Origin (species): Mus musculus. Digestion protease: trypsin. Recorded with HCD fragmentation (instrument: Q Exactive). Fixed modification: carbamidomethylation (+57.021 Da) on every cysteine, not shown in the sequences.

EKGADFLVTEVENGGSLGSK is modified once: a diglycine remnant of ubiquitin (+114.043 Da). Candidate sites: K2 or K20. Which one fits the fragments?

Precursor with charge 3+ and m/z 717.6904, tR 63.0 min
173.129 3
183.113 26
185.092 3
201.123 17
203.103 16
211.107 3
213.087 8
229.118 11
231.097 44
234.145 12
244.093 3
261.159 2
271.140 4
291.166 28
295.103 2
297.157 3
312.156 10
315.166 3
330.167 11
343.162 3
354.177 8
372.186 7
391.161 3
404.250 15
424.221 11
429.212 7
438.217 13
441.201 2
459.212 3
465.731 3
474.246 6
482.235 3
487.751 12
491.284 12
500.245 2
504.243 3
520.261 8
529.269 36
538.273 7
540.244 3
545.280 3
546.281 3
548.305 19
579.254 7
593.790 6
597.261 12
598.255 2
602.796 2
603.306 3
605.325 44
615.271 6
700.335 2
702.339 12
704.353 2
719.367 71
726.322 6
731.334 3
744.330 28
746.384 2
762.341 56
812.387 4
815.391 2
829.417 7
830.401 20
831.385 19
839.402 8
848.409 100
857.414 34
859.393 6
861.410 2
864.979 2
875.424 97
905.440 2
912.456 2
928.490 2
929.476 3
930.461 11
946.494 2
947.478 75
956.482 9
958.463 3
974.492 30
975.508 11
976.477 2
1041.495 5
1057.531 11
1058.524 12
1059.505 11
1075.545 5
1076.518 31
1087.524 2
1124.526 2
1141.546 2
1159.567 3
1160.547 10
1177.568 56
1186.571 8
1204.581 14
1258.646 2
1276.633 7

It sits on K2: EK[GG]GADFLVTEVENGGSLGSK. K2 fits y9 at 848.409, b7 at 875.424 and y12 at 1177.568; the alternative, K20, fails to.

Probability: 99%
What each peak is: {"234.145": "y2", "291.166": "y3", "404.250": "y4", "491.284": "y5", "548.305": "y6", "605.325": "y7", "719.367": "y8", "848.409": "y9", "947.478": "y10", "474.246": "y10^2", "1076.518": "y11", "1177.568": "y12", "1276.633": "y13", "372.186": "b2", "429.212": "b3", "500.245": "b4", "615.271": "b5", "762.341": "b6", "875.424": "b7", "438.217": "b7^2", "974.492": "b8", "487.751": "b8^2", "1075.545": "b9", "538.273": "b9^2", "1204.581": "b10", "602.796": "b10^2", "702.339": "y8-NH3", "830.401": "y9-H2O", "831.385": "y9-NH3", "929.476": "y10-H2O", "465.731": "y10-NH3^2", "1159.567": "y12-H2O", "1160.547": "y12-NH3", "354.177": "b2-H2O", "482.235": "b4-H2O", "597.261": "b5-H2O", "744.330": "b6-H2O", "857.414": "b7-H2O", "956.482": "b8-H2O", "1057.531": "b9-H2O", "1058.524": "b9-NH3", "529.269": "b9-H2O^2", "1186.571": "b10-H2O", "593.790": "b10-H2O^2", "946.494": "a8", "173.129": "internal-VT-CO", "183.113": "internal-VT-H2O", "201.123": "internal-VT", "203.103": "internal-TE-CO", "211.107": "internal-EV-H2O", "213.087": "internal-TE-H2O", "229.118": "internal-EV", "231.097": "internal-TE", "244.093": "internal-EN", "261.159": "internal-FL", "312.156": "internal-VTE-H2O", "315.166": "internal-GGSL", "330.167": "internal-VTE", "343.162": "internal-VEN", "391.161": "internal-GADF"}